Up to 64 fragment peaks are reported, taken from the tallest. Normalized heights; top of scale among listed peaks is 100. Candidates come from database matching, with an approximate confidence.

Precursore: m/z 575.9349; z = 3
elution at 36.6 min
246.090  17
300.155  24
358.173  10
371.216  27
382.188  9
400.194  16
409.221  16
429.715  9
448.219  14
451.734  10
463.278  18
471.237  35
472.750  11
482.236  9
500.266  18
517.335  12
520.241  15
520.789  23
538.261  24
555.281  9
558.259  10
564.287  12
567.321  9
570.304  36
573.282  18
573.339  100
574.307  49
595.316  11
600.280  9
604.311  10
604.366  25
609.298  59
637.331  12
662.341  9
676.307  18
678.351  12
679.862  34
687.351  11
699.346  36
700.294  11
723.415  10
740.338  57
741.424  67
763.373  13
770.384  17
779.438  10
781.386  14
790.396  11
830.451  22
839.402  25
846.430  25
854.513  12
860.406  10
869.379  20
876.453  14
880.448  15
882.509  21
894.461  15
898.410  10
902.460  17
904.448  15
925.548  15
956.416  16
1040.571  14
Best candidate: HVYAVEASEMAEYAR
Probability: 99%
Mass error: +0.0 ppm | Intensity explained: 31% | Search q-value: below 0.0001 | Observed mass: 1724.783 Da | Order not shown by the fragments: H1-Y3, Y13-R15
Fragment matches:
246.090  17 unassigned
300.155  24 internal AVE
358.173  10 unassigned
371.216  27 unassigned
382.188  9 b3-H2O
400.194  16 b3
409.221  16 y3
429.715  9 unassigned
448.219  14 unassigned
451.734  10 unassigned
463.278  18 unassigned
471.237  35 b4
472.750  11 unassigned
482.236  9 unassigned
500.266  18 unassigned
517.335  12 unassigned
520.241  15 unassigned
520.789  23 unassigned
538.261  24 y4
555.281  9 unassigned
558.259  10 unassigned
564.287  12 unassigned
567.321  9 unassigned
570.304  36 b5
573.282  18 unassigned
573.339  100 unassigned
574.307  49 unassigned
595.316  11 unassigned
600.280  9 unassigned
604.311  10 unassigned
604.366  25 unassigned
609.298  59 y5
637.331  12 unassigned
662.341  9 unassigned
676.307  18 unassigned
678.351  12 unassigned
679.862  34 unassigned
687.351  11 unassigned
699.346  36 b6
700.294  11 unassigned
723.415  10 unassigned
740.338  57 y6
741.424  67 unassigned
763.373  13 unassigned
770.384  17 b7
779.438  10 unassigned
781.386  14 unassigned
790.396  11 unassigned
830.451  22 unassigned
839.402  25 b8-H2O
846.430  25 unassigned
854.513  12 unassigned
860.406  10 unassigned
869.379  20 y7
876.453  14 unassigned
880.448  15 unassigned
882.509  21 unassigned
894.461  15 unassigned
898.410  10 unassigned
902.460  17 unassigned
904.448  15 unassigned
925.548  15 unassigned
956.416  16 y8
1040.571  14 unassigned

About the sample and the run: Sampled organism(s): Arabidopsis thaliana. Digestion: trypsin. Mass spectrometer used: maXis.